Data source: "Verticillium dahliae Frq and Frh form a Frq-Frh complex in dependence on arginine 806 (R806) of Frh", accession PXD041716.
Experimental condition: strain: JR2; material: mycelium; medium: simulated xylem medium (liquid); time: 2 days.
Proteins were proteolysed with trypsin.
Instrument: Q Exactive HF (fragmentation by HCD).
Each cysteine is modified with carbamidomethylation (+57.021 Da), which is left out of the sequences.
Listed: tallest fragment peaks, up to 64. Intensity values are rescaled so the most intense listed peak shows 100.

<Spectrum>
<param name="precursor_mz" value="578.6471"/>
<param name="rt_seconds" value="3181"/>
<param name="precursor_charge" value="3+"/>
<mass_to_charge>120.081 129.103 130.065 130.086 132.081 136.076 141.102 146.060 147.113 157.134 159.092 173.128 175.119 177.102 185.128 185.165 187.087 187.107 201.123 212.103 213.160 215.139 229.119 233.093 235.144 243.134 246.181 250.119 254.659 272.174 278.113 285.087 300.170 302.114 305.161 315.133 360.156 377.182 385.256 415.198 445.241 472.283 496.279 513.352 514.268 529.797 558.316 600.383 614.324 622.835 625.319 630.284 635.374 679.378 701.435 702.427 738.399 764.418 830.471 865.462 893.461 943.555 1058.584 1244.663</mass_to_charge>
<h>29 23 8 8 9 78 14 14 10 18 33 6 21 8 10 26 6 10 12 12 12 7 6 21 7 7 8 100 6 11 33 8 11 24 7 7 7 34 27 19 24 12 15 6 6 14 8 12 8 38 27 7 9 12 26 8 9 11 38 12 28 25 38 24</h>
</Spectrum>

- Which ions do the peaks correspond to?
  136.08,imm Y
159.09,imm W
175.12,y1+
185.17,int(VI-CO)
201.12,int(DI-CO)
213.16,int(VI)
215.14,int(IE-CO)
229.12,int(DI)
243.13,int(IE)
250.12,a2+
272.17,int(IW-CO)
278.11,b2+
300.17,int(IW)
302.11,int(WD)
360.16,b3-NH3+
377.18,b3+
385.26,y3+
415.20,int(IWD)
472.28,y8++
513.35,y4+
514.27,int(VIWD)
529.80,y9++
600.38,y5+
614.32,y10-NH3++
622.84,y10++
679.38,y11++
701.44,y6+
830.47,y7+
943.56,y8+
1058.58,y9+
1244.66,y10+

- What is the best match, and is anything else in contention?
  1. NYVIWDIETSKPLR, probability 99%

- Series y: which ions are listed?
  y1, y3, y4, y5, y6, y7, y8, y9, y10 and y11.

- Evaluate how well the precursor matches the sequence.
  The calculated m/z equals 578.6455; accordingly, the error equals +2.7 ppm.